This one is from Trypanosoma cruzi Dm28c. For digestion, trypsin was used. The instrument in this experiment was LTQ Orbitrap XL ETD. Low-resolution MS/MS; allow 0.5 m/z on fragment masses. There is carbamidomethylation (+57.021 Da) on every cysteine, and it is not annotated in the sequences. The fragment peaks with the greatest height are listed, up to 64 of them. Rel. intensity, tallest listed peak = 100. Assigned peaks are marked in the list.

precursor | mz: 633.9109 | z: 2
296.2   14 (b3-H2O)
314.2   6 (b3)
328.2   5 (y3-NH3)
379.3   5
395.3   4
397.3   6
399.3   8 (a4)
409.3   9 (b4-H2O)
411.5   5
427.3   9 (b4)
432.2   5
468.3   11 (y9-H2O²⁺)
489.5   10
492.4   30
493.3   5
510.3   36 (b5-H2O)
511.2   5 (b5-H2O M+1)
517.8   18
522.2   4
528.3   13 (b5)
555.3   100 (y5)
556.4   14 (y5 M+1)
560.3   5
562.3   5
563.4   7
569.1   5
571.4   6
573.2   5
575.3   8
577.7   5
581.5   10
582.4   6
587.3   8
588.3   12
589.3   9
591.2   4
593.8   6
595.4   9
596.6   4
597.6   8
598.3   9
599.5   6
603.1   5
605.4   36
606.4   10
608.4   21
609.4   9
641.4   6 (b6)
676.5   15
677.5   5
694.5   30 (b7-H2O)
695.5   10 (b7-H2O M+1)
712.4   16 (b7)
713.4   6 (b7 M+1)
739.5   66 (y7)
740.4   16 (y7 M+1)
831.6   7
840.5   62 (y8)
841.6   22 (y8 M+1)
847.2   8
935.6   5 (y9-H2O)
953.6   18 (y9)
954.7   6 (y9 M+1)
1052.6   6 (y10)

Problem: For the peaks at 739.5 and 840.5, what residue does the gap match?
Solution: The residue mass of threonine (T) is 101.0, which matches the gap of 101.0.

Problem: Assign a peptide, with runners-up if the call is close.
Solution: {"LTVLTIAPLLGR": "almost certain, 99%"}